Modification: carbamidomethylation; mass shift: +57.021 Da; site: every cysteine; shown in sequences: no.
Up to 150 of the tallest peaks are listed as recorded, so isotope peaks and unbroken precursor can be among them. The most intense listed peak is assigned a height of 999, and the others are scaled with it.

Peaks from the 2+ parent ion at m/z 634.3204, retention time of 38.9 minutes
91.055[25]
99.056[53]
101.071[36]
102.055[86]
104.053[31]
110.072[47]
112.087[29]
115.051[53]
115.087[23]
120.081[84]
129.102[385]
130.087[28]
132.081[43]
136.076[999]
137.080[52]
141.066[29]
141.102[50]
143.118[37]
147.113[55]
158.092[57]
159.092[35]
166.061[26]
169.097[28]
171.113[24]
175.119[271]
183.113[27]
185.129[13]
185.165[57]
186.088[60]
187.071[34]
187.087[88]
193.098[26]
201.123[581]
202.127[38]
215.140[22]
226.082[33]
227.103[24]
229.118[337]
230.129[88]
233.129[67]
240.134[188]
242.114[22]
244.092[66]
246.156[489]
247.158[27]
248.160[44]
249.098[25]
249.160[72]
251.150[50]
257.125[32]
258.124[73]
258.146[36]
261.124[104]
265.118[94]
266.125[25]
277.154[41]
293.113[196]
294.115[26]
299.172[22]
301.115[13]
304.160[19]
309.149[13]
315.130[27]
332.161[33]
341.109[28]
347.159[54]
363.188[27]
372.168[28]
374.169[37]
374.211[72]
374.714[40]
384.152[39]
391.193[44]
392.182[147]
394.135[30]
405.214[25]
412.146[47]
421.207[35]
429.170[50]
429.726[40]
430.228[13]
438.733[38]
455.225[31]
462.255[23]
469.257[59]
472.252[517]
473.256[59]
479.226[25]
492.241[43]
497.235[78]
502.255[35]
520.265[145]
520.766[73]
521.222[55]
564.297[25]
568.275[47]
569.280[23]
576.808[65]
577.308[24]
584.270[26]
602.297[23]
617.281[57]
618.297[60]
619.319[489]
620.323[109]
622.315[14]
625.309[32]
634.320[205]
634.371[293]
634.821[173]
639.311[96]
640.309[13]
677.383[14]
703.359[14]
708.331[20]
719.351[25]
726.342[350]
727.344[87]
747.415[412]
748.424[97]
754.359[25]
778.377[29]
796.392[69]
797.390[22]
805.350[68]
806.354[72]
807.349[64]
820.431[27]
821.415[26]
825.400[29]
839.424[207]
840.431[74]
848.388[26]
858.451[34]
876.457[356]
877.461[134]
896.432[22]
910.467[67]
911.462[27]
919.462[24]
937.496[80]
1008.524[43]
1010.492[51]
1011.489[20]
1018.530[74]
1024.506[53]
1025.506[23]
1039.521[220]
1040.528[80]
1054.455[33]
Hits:
* DLYEKFPEAR: 0.99
Mods: none | Elemental formula: C58H86N14O18 | Calculated mass: 1266.6245 Da | Error: +1.4 ppm | Intensity explained: 61% | Backbone bonds with an ion: 8 of 9 | Source protein: Malonyl CoA-acyl carrier protein transacylase (fabD, Q1D340) | Protein's organism: Myxococcus xanthus | Neutral mass: 1266.626 Da
Marked peaks:
102.055 Imm-E
112.087 Imm-R-NH3
120.081 Imm-F
136.076 Imm-Y
137.080 Imm-Y iso1
158.092 y1-NH3
175.119 y1
201.123 a2
202.127 a2 iso1
227.103 int. PE
229.118 b2
240.134 int. EK-H2O
246.156 y2
247.158 y2 iso1
249.160 int. LY-CO
258.146 int. EK
265.118 int. YE-CO
266.125 int. YE-CO iso1
277.154 int. LY
293.113 int. YE
294.115 int. YE iso1
374.169 b3-H2O
374.211 y6++
374.714 y6++ iso1
392.182 b3
405.214 int. EKF
421.207 int. YEK
429.726 y7-H2O++
430.228 y7-H2O++ iso1
438.733 y7++
455.225 y4-NH3
472.252 y4
473.256 y4 iso1
520.265 y8++
520.766 y8++ iso1
521.222 b4
568.275 int. YEKF
569.280 int. YEKF iso1
576.808 y9++
577.308 y9++ iso1
602.297 y5-NH3
619.319 y5
620.323 y5 iso1
625.309 precursor-H2O++
634.320 precursor++
634.821 precursor++ iso1
747.415 y6
748.424 y6 iso1
778.377 b6-H2O
796.392 b6
797.390 b6 iso1
858.451 y7-H2O
876.457 y7
877.461 y7 iso1
1039.521 y8
1040.528 y8 iso1
Likely interfering peptide: GGENALSFTSER (2+, m/z 634.30): b2 115.051, b3 244.092, y2 304.160, y3 391.193, b5 429.170, y4 492.241, y5 639.311, y6 726.342, y7 839.424, y8 910.467, y9 1024.506

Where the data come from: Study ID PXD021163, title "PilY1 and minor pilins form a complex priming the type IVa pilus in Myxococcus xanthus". Sample organism: Myxococcus xanthus DK 1622. Experimental condition: strain: DK1622 derivative. Proteins were cut into peptides with trypsin. The data come from Q Exactive.